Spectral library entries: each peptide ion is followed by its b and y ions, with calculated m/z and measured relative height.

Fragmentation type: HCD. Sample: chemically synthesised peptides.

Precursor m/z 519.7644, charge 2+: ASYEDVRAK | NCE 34
717.389 <100> y6, 588.346 <72> y5, 473.319 <68> y4, 440.730 <65> y7++, 880.452 <63> y7
484.246 <42> y8++, 159.076 <17> b2, 967.484 <14> y8, 374.251 <12> y3, 147.113 <11> y1
359.198 <7> y6++, 218.150 <5> y2, 821.379 <4> b7, 322.140 <3> b3, 451.182 <2> b4

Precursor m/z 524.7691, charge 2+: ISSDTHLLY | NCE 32
641.289 <100> b6, 754.373 <67> b7, 935.447 <54> y8, 182.081 <47> y1, 201.123 <40> b2
848.415 <26> y7, 545.308 <14> y4, 646.356 <14> y5, 295.165 <9> y2, 867.457 <8> b8
377.690 <6> b7++, 468.227 <3> y8++

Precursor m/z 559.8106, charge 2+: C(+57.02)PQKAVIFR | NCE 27
605.377 <100> y5, 479.795 <80> y8++, 733.472 <60> y6, 175.119 <40> y1, 861.531 <40> y7
386.149 <30> b3, 534.340 <30> y4, 258.091 <20> b2, 322.187 <20> y2, 431.269 <20> y7++
435.271 <20> y3, 514.244 <10> b4, 585.281 <10> b5, 944.502 <10> b8

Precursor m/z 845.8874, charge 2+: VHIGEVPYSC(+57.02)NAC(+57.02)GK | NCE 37
237.135 <100> b2, 1056.424 <36> y9, 350.219 <24> b3, 536.283 <19> b5, 364.165 <17> y3
796.308 <14> y7, 709.276 <10> y6, 204.134 <9> y2, 435.202 <9> y4, 549.245 <9> y5
1341.556 <9> y12, 635.351 <7> b6, 407.240 <4> b4, 959.371 <4> y8, 1155.492 <4> y10
147.113 <2> y1, 1454.640 <2> y13

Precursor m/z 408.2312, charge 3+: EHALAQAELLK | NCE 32
338.146 <100> b3, 451.230 <51> b4, 147.113 <50> y1, 260.197 <50> y2, 267.109 <44> b2
573.361 <43> y5, 522.267 <41> b5, 373.281 <28> y3, 502.324 <22> y4, 650.326 <8> b6
701.419 <6> y6, 226.119 <3> b4++, 261.637 <3> b5++, 721.363 <3> b7, 187.144 <2> y3++
325.666 <2> b6++

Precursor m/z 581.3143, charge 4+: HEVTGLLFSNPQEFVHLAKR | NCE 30
612.846 <100> y10++, 637.330 <77> b6, 750.414 <60> b7, 713.383 <46> y12++, 786.918 <38> y13++
669.867 <25> y11++, 524.246 <22> b5, 408.900 <18> y10+++, 624.394 <10> y5, 999.573 <10> y8
175.119 <8> y1, 870.531 <8> y7, 564.320 <7> y9++, 267.109 <6> b2, 375.711 <6> b7++
723.462 <6> y6, 374.251 <5> y3, 500.290 <5> y8++, 843.460 <5> y14++, 897.483 <5> b8
487.335 <4> y4, 1224.685 <4> y10, 366.177 <3> b3, 492.761 <3> b9++, 1127.632 <3> y9
303.214 <2> y2, 312.701 <2> y5++, 319.169 <2> b6++, 435.769 <2> y7++, 446.914 <2> y11+++
449.245 <2> b8++, 467.225 <2> b4, 524.948 <2> y13+++, 549.783 <2> b10++, 984.515 <2> b9